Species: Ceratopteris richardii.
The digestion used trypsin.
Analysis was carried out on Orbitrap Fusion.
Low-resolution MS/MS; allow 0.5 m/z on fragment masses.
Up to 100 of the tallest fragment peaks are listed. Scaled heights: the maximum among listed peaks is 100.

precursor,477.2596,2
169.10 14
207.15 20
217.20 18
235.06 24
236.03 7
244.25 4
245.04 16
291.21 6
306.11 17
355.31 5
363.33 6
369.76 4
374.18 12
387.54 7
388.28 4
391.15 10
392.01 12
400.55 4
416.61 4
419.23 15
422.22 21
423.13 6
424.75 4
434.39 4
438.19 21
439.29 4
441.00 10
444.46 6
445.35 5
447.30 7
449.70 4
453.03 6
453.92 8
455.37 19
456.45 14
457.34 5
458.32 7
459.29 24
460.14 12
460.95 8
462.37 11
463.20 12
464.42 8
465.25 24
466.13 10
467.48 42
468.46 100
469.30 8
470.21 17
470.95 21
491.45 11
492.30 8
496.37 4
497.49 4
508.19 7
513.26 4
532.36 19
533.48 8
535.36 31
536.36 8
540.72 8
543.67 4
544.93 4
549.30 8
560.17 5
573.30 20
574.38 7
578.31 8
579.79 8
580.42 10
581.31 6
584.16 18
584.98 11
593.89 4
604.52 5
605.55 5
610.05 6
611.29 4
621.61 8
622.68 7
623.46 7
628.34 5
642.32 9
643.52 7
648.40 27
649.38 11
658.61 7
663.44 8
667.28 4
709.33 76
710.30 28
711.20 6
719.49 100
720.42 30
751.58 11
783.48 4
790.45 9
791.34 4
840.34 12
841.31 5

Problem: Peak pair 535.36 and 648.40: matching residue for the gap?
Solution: Peak-to-peak difference 113.04; matches leucine or isoleucine (L/I), residue mass 113.08.

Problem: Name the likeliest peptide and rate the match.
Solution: YAALLMSGK
Probability: 0.99

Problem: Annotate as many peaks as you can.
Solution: 207.15 a2, 217.20 b2-H2O, 235.06 b2, 291.21 y3, 306.11 b3, 419.23 b4, 422.22 y4, 423.13 y4 13C, 468.46 precursor-H2O++, 532.36 b5, 533.48 b5 13C, 535.36 y5, 536.36 y5 13C, 648.40 y6, 649.38 y6 13C, 663.44 b6, 719.49 y7, 720.42 y7 13C, 790.45 y8, 791.34 y8 13C